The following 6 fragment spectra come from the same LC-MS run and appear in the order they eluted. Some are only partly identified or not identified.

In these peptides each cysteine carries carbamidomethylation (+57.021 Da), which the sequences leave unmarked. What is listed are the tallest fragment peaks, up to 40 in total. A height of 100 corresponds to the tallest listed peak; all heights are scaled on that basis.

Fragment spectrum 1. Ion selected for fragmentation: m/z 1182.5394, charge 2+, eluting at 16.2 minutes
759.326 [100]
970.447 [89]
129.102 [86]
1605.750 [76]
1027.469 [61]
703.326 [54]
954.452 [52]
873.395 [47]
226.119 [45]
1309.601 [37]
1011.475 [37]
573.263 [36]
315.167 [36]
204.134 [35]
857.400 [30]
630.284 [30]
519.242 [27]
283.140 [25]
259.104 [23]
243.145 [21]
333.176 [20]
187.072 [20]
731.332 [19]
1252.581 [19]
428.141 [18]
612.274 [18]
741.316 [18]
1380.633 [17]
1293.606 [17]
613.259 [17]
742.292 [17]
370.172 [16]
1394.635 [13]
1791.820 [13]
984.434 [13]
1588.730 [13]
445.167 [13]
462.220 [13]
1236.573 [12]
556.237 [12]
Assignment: GESGNKGEPGAAGPQGPP[Oxidation]GPSGEEGK
Chance of being right: 0.70
Interpreted peaks:
129.102	y1-H2O
187.072	b2
204.134	y2
226.119	int(PQ)
243.145	int(NK)
259.104	int(SGN)
283.140	int(GPQ)
315.167	y3-H2O
333.176	y3
428.141	b5-NH3
445.167	b5
462.220	y4
519.242	y5
556.237	b6-NH3
573.263	b6
612.274	b7-H2O
613.259	b7-NH3
630.284	b7
703.326	y7
731.332	a8
741.316	b8-H2O
759.326	b8
873.395	y9
970.447	y10
984.434	b11
1027.469	y11
1252.581	y13
1309.601	y14
1380.633	y15
1394.635	b16
1588.730	y18-NH3
1605.750	y18
1791.820	y20

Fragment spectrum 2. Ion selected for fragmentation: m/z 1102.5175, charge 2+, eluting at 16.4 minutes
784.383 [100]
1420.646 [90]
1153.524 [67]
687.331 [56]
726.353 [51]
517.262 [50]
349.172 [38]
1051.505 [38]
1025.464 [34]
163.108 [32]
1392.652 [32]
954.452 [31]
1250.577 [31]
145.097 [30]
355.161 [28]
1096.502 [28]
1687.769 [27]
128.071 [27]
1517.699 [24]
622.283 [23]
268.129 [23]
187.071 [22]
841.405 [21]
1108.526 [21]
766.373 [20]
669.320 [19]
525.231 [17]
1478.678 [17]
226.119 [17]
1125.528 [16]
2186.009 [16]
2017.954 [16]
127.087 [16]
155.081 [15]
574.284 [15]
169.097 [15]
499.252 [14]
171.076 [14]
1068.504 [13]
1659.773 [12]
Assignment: unassigned

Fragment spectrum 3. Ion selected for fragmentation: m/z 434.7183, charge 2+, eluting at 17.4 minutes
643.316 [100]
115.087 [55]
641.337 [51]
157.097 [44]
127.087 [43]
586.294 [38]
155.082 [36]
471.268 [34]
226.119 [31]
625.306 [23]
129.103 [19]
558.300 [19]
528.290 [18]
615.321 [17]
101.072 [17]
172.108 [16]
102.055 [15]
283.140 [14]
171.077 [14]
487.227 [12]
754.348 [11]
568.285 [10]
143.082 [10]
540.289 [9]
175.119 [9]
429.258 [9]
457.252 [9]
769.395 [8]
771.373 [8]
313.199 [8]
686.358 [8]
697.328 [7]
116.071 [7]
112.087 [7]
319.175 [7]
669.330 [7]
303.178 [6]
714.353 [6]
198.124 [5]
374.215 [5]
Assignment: GPAGP[Oxidation]QGP[Oxidation]R
Chance of being right: 0.55
Interpreted peaks:
101.072	Imm-Q
112.087	Imm-R-NH3
127.087	a2
155.082	b2
175.119	y1
198.124	a3
226.119	b3
283.140	b4
586.294	y5
643.316	y6
697.328	y7-NH3
714.353	y7

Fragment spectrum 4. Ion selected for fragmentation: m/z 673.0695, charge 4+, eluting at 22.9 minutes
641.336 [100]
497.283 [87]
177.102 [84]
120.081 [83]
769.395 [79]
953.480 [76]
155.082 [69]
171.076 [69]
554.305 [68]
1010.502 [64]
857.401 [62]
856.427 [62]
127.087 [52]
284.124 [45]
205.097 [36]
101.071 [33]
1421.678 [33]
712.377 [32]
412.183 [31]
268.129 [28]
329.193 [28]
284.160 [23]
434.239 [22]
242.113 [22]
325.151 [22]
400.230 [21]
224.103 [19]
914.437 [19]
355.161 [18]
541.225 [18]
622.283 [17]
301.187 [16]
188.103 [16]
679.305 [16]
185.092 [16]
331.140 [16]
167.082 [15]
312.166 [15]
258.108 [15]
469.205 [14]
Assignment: GFSGLQGPP[Oxidation]GPP[Oxidation]GSPGEQGPSGASGPAGPR
Chance of being right: 0.20
Other possibilities: GFSGLQGPP[Oxidation]GPPGSP[Oxidation]GEQGPSGASGPAGPR (prob. 0.15)
Interpreted peaks under the best match:
101.071	Imm-Q
120.081	Imm-F
127.087	int(GP-CO)
155.082	int(GP)
167.082	int(SP-H2O)
171.076	int(P[Oxidation]G)
177.102	a2
185.092	int(SP)
205.097	b2
224.103	int(GSP-H2O)
242.113	int(GSP)
258.108	int(EQ)
268.129	int(GPP[Oxidation])
284.124	int(PGE)
312.166	y3-NH3
325.151	int(GPP[Oxidation]G)
329.193	y3
331.140	b4-H2O
355.161	int(PP[Oxidation]GS)
400.230	y4
412.183	int(PGEQ)
469.205	int(PGEQG)
497.283	y5
541.225	int(P[Oxidation]GSPGE)
554.305	y6
641.336	y7
712.377	y8
769.395	y9
856.427	y10
914.437	b10
953.480	y11
1010.502	y12
1421.678	y16

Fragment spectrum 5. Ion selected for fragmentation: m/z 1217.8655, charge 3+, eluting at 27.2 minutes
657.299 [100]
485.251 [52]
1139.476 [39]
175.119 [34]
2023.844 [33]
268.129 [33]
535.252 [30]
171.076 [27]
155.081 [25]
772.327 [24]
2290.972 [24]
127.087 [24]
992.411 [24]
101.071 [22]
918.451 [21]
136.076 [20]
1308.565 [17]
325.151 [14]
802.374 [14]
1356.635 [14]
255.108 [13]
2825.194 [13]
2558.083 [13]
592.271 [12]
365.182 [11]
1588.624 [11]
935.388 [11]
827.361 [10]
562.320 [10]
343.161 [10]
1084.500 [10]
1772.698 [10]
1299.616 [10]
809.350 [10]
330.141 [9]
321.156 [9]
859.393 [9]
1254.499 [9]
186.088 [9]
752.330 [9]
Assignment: no confident match

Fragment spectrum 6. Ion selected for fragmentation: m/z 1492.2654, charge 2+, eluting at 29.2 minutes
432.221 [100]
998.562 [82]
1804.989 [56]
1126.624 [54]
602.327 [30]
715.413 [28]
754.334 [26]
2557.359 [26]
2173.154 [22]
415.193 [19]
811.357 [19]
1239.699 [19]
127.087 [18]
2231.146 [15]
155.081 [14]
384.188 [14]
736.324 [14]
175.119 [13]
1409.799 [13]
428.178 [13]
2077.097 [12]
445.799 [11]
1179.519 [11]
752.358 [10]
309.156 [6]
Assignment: GPSGEPGTAGPP[Oxidation]GTP[Oxidation]GPQGLLGAP[Oxidation]GILGLP[Oxidation]GSR
Chance of being right: 0.35
Interpreted peaks:
127.087	a2
155.081	b2
175.119	y1
384.188	int(PGTAG)
415.193	y4-NH3
428.178	b5
432.221	y4
602.327	y6
715.413	y7
736.324	b9-H2O
754.334	b9
811.357	b10
998.562	y10
1126.624	y12
1179.519	b14
1239.699	y13
1409.799	y15
1804.989	y19
2173.154	y23

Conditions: Sample: Equus caballus. Experimental condition: material: superficial digital flexor tendon fascicles; time: 0-1 month. The peptides result from digestion with trypsin. Instrument of acquisition: Q Exactive.